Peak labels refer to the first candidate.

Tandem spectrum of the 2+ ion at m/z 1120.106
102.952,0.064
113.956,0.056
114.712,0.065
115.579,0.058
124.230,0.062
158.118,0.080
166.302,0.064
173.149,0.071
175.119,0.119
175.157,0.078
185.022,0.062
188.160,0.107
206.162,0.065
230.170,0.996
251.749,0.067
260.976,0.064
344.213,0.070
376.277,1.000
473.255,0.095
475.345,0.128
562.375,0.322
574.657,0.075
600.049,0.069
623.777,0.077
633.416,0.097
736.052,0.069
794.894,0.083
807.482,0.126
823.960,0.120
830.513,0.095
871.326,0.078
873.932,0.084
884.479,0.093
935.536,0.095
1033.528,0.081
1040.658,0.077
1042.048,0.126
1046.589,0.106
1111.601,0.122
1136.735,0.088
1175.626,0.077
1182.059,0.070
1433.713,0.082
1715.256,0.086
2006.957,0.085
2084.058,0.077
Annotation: 376.28 is y1, 475.35 is y2, 562.38 is y3, 633.42 is y4, 807.48 is y6, 935.54 is y7, 344.21 is b1, 473.26 is b2, 830.51 is b3, 1046.59 is b5, 1175.63 is b6, 794.89 is b10-H2O++, 873.93 is b12-H2O++, 1111.60 is precursor-NH3++, 230.17 is whole tag
Best candidate: [+229.1629]-NEK[+229.1629]SEEEQSSASVK[+229.1629]
Assignment confidence: 0.99
Modifications: a TMT 6/10/11-plex tag on the N-terminus, a TMT 6/10/11-plex tag on K3 and a TMT 6/10/11-plex tag on K14; Calculated mass: 2238.1948 Da; Intensity explained: 59%; Backbone bonds with an ion: 11 of 13; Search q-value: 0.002; From protein: Heterogeneous nuclear ribonucleoproteins C1/C2 (Hnrnpc, Q9Z204); Organism: Mus musculus

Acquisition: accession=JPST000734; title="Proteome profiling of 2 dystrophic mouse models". Source organism: Mus musculus. Experimental condition: strain: C57BL/6 background; material: tibialis anterior muscle; health: mixed: healthy and Duchenne muscular dystrophy models; multiplexed genotypes: wild type, mdx, mdx52 (3 mice each); fraction: IEF fraction 49. Digest: trypsin. Instrument: Q Exactive, HCD.